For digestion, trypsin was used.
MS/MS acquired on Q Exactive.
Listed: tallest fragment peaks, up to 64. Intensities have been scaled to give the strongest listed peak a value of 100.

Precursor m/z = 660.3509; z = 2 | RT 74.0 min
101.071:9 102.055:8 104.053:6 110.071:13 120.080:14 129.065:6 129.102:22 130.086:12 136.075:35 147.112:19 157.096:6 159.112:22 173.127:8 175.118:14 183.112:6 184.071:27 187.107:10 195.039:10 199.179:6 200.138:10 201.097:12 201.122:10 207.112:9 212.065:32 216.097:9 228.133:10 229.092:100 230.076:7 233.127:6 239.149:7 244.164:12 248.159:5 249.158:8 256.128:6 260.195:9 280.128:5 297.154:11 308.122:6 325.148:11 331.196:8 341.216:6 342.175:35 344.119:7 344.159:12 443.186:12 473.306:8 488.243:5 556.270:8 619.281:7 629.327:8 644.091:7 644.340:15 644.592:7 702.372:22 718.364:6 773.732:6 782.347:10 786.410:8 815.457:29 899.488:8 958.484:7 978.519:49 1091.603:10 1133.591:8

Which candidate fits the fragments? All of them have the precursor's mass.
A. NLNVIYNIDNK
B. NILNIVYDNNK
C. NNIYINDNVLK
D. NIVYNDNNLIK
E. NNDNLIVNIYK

The answer is NNIYINDNVLK, option C. Matches among the b and y ions: 4 for A, 3 for B, 9 for C, 3 for D and 4 for E.

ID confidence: very strong
Assigned peaks: y1 +K = 147.112 | y2 +L = 260.195 | y4 +NV = 473.306 | y6 +ND = 702.372 | y7 +I = 815.457 | y8 +Y = 978.519 | y9 +I = 1091.603 | b2 +NN = 229.092 | b3 +I = 342.175 | y1-H2O = 129.102 | y1-NH3 = 130.086 | b2-NH3 = 212.065 | b3-NH3 = 325.148 | a2 = 201.097 | NI-CO internal = 200.138 | NI internal = 228.133 | ND internal = 230.076 | NDN internal = 344.119 | NDNV internal = 443.186 | Y immonium = 136.075